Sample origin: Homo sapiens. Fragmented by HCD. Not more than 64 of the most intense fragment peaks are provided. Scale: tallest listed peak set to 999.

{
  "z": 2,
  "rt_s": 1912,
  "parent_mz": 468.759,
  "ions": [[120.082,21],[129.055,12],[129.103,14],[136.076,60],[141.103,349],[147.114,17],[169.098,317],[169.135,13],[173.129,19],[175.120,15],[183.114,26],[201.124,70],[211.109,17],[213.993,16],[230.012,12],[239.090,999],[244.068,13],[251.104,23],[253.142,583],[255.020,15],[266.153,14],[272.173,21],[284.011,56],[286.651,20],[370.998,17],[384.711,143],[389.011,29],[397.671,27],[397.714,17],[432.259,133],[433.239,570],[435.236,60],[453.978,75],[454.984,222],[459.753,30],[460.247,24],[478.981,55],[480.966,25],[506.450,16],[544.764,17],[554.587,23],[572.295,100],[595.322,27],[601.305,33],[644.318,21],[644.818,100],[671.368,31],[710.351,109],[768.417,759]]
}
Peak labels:
- imm(Y), 136.076
- a2, 141.103
- b2, 169.098
- y1, 175.120
- b3, 266.153
- y2, 272.173
- y4^2, 286.651
- y6^2, 384.711
- y7^2, 433.239
- y3, 435.236
- precursor-18^2, 459.753
- precursor-17^2, 460.247
- y4, 572.295
- y5, 671.368
- y6, 768.417
Suggested sequence: APPVHYPR, probability 99%
Calculated mass: 935.4977 Da | Explained intensity: 47% | Backbone bonds with an ion: 7 of 7 | Protein: Grainyhead-like protein 2 homolog (GRHL2, Q6ISB3) | Taxon: Homo sapiens | Neutral mass: 935.503 Da | Order not fixed by the main ion series: none